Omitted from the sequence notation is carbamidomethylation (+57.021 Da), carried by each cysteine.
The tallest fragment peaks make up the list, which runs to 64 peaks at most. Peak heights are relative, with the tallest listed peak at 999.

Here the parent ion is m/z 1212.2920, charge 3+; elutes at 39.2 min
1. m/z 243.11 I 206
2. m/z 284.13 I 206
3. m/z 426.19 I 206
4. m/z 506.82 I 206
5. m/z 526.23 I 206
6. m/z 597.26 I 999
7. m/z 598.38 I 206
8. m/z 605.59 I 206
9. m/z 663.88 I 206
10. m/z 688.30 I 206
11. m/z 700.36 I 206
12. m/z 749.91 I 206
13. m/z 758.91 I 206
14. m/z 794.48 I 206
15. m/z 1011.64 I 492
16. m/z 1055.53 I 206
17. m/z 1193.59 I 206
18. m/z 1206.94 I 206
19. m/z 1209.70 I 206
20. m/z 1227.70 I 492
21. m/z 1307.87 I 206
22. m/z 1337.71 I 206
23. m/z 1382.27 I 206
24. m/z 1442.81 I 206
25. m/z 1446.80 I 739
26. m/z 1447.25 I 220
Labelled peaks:
| m/z | ion |
|---|---|
| 1011.64 | y10 |
| 1227.70 | y12 +TD |
| 663.88 | y13^2 +V |
| 749.91 | y15^2 +GD |
| 526.23 | b6 |
| 597.26 | b7 +A |
| 1209.70 | y12-18 |
Match: [Gln->pyro-Glu]-QATGGQAFPQLVFDHWAVLSGDVTDPTSKPGIIAK
Confidence in the match: 0.60
Other possibilities: none of these (prob. 0.40)
Observed mass: 3633.854 Da

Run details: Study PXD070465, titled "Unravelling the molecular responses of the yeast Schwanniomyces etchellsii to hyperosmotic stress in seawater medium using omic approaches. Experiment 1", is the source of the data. Experimental condition: organism: Schwanniomyces etchellsii; strain: CECT 11406; material: yeast cells. Enzymatic digestion was performed using trypsin. Instrument | TripleTOF 6600+.